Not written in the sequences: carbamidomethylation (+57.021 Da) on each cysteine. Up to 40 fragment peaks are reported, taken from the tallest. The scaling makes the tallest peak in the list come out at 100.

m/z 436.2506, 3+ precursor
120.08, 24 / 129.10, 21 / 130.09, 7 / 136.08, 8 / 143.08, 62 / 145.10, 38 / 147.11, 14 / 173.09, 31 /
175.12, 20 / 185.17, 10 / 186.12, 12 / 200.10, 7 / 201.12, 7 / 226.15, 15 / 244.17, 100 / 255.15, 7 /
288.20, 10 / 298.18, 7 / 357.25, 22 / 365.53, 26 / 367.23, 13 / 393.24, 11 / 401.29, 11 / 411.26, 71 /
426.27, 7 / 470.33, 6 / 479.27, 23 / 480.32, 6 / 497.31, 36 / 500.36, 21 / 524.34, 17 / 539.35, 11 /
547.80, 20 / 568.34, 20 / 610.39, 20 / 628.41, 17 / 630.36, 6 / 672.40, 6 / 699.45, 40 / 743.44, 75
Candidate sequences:
- LVHGDIFRPPR, probability 0.90
Calculated monoisotopic mass: 1305.7306 Da
Explained intensity: 16%
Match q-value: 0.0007
Protein match: Transmembrane 9 superfamily member 2 (TM9SF2, Q99805)
Protein's organism: Homo sapiens
Fragment annotation: 365.53 [y9+++], 120.08 [Imm-F], 479.27 [y8++], 175.12 [y1], 547.80 [y9++], 393.24 [y6++], 185.17 [a2], 255.15 [y2-NH3]

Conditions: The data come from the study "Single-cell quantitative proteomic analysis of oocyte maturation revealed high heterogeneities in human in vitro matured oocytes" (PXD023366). Sample from Homo sapiens. Single-cell label-free proteomics compared human oocytes at the germinal vesicle (immature) stage with metaphase II oocytes matured in vitro or in vivo, to describe protein changes during maturation and heterogeneity of in vitro matured oocytes. Several oocytes were often taken from the same donor. Sample conditions: material: oocyte (single cell); time: germinal vesicle stage; treatment: none (immature). Digestion protease: trypsin. MS/MS on Q Exactive HF, fragmentation by HCD.